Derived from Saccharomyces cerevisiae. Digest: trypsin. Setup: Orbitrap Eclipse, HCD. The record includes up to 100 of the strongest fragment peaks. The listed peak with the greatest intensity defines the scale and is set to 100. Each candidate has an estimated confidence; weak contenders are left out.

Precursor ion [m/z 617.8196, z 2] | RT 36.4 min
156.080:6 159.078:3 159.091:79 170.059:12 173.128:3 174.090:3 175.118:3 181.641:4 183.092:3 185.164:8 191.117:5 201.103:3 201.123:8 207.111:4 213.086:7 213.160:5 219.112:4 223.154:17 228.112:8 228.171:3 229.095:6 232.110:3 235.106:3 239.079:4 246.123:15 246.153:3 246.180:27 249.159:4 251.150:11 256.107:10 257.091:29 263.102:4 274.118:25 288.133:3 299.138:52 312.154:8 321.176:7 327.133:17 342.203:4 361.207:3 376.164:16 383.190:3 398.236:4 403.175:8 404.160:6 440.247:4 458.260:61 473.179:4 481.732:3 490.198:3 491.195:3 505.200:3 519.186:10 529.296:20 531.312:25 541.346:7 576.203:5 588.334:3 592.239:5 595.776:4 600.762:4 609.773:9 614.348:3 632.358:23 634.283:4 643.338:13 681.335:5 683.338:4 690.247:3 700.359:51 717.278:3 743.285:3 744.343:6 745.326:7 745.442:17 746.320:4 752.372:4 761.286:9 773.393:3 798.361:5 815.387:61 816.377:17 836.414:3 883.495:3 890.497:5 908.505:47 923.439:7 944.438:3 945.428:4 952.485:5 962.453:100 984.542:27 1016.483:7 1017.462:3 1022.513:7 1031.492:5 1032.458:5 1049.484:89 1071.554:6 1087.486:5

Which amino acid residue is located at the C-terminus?
Lysine [K].

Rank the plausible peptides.
1. YYYITPISSK (confidence 99%)

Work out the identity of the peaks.
a2 299.14; y3 321.18; b2 327.13; b3 490.20; y5 531.31; y6-H2O 614.35; y6 632.36; y7 745.44; y8-H2O 890.50; y8 908.51
Likely also present: WSFDGNAPDVK (2+, m/z 618.29): y2 246.18; b2 274.12; y3 361.21; y4 458.26; y5 529.30; y6 643.34; y7 700.36; y8 815.39; y9 962.45; y10 1049.48